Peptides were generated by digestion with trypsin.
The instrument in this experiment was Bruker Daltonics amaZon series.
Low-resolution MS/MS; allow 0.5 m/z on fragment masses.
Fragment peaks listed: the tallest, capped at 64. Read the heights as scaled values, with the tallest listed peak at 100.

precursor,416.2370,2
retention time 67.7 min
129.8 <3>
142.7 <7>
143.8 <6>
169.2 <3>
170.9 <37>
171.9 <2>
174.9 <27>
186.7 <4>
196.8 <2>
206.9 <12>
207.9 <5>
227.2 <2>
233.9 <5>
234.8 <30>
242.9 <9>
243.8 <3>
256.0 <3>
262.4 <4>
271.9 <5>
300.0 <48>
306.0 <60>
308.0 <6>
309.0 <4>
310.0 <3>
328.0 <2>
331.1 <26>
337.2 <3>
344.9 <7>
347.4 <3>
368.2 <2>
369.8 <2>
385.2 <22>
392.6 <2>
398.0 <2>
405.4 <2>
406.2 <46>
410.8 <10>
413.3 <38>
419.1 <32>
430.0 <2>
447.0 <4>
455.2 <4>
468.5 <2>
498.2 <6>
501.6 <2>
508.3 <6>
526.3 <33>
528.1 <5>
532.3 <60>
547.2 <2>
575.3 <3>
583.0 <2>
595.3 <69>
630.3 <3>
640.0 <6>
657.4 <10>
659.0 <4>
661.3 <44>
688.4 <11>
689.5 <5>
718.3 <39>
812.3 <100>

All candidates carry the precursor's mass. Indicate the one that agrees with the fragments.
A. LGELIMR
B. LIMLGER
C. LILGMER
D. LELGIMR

Option: A; peptide: LGELIMR.

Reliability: confident
Fragment annotation: 306.0 y2; 532.3 y4; 300.0 b3; 661.3 y5; 718.3 y6; 413.3 b4; 170.9 b2; 526.3 b5; 419.1 y3; 174.9 y1; 331.1 y5²⁺; 385.2 a4; 657.4 b6; 508.3 b5-H2O